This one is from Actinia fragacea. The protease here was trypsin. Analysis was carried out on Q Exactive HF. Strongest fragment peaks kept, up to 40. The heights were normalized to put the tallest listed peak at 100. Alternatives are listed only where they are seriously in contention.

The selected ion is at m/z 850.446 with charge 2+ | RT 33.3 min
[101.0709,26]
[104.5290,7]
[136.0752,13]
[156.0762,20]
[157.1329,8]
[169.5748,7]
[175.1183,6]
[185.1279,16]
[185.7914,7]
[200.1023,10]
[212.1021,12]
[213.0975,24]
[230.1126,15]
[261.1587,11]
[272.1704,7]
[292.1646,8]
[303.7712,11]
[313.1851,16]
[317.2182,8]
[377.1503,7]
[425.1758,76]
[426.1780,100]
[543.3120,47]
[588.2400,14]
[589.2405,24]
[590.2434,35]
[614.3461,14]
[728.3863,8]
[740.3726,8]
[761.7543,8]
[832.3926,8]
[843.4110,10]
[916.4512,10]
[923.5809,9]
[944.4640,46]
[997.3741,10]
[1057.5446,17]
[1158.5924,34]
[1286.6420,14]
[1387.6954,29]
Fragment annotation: 543.31: y5; 944.46: y9; 1158.59: y11; 1387.70: y13; 101.07: immonium Q; 1057.54: y10; 313.19: b3; 185.13: b2; 614.35: y6; 1286.64: y12; 843.41: y8; 157.13: a2; 728.39: y7; 317.22: y3
Likeliest peptide: IAQTQTITDNAPEGIK
Conf.: 99%
Modifications: none | Intensity explained: 39% | Backbone bonds with an ion: 11 of 15 | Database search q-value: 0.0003 | From protein: Integrin beta (LOC116296725, A0A6P8I7I9)